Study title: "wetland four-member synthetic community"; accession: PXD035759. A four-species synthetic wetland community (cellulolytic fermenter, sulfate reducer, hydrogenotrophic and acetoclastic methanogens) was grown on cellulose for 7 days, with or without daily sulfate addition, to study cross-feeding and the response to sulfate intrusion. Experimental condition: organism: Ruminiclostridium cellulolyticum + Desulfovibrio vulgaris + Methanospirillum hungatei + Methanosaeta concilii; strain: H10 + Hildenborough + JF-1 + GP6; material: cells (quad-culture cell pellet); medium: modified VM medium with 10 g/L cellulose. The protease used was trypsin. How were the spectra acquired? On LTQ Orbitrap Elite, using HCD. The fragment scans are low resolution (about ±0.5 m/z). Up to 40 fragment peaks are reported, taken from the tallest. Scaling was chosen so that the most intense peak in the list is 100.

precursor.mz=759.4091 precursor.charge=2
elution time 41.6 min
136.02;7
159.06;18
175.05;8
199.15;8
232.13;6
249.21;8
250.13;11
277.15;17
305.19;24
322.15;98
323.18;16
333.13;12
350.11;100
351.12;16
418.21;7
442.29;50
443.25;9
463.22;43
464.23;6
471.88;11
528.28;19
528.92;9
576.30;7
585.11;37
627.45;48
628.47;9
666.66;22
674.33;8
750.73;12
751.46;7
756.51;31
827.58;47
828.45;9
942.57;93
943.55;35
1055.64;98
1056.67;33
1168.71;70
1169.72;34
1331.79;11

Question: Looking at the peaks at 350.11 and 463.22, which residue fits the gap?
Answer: Gap 113.11: leucine or isoleucine (L/I), residue mass 113.08.

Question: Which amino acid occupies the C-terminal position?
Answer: Arginine, i.e. R.

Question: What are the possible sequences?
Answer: WYIIDAEGKPLGR
Confidence in the match: very strong, 99%
Other candidates: none

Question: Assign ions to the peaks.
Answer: 136.02 Imm-Y; 175.05 y1; 232.13 y2; 322.15 a2; 333.13 b2-NH3; 350.11 b2; 351.12 b2 13C; 442.29 y4; 443.25 y4 13C; 463.22 b3; 464.23 b3 13C; 471.88 y9(2+); 528.28 y10(2+); 576.30 b4; 585.11 y11(2+); 627.45 y6; 628.47 y6 13C; 666.66 y12(2+); 674.33 b5-NH3; 750.73 precursor-H2O(2+); 756.51 y7; 827.58 y8; 828.45 y8 13C; 942.57 y9; 943.55 y9 13C; 1055.64 y10; 1056.67 y10 13C; 1168.71 y11; 1169.72 y11 13C; 1331.79 y12